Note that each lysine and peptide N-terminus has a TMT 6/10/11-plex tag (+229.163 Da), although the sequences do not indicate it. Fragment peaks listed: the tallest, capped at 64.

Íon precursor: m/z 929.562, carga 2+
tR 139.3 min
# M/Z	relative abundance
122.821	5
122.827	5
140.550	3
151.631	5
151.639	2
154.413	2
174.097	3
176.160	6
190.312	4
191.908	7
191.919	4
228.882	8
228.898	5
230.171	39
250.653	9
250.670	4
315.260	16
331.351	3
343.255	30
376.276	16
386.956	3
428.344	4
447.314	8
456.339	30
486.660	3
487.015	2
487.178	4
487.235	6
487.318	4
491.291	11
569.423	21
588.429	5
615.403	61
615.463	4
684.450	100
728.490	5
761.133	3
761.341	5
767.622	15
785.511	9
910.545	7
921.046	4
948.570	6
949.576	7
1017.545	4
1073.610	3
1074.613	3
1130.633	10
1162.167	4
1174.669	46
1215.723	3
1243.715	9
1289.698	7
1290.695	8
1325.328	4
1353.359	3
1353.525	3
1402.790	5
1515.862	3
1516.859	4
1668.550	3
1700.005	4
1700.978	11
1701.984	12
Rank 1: ILLDPEYGLPAAK
Probability correct: 99%
Modified residues: only the fixed ones | Formula: C82[13C]8H146N16[15N]2O23 | Calculated mass: 1857.1017 Da | Share of listed intensity explained: 72% | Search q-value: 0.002 | Source protein: Tagatose 1,6-diphosphate aldolase (lacD, A0AAP8LVI2) | Residues: 69-81 | Protein's organism: Lacticaseibacillus rhamnosus | Neutral mass: 1857.109 Da | Peptide ends: one end was not made by the enzyme | Residues whose order the peaks leave open: P5-E6, P10-A11
Peak annotations: 376.28 (y1), 447.31 (y2), 615.40 (y4), 728.49 (y5), 785.51 (y6), 948.57 (y7), 1174.67 (y9), 1289.70 (y10), 1402.79 (y11), 1515.86 (y12), 343.26 (b1), 456.34 (b2), 569.42 (b3), 684.45 (b4), 910.55 (b6), 1073.61 (b7), 1130.63 (b8), 1243.72 (b9), 315.26 (a1), 428.34 (a2), 1215.72 (a9), 921.05 (p-17^2), 230.17 (whole tag), 949.58 (y7 13C), 1074.61 (b7 13C), 1290.70 (y10 13C), 1516.86 (y12 13C)

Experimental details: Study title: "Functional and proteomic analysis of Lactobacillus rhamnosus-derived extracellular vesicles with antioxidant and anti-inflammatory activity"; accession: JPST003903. This one is from Lacticaseibacillus rhamnosus. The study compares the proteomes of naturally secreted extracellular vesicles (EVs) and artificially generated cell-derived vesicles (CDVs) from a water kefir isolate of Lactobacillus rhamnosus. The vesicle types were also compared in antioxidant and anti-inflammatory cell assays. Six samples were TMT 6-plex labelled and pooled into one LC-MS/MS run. Sample details: strain: BS-Pro-8 (KCTC 15876BP); material: bacterial vesicles (extracellular vesicles and cell-derived vesicles, pooled); method: TMT 6-plex, nano-LC C18, Orbitrap Exploris 480; tmt channels: extracellular vesicles and cell-derived vesicles. Protein cleavage by trypsin. The fragmentation method was HCD.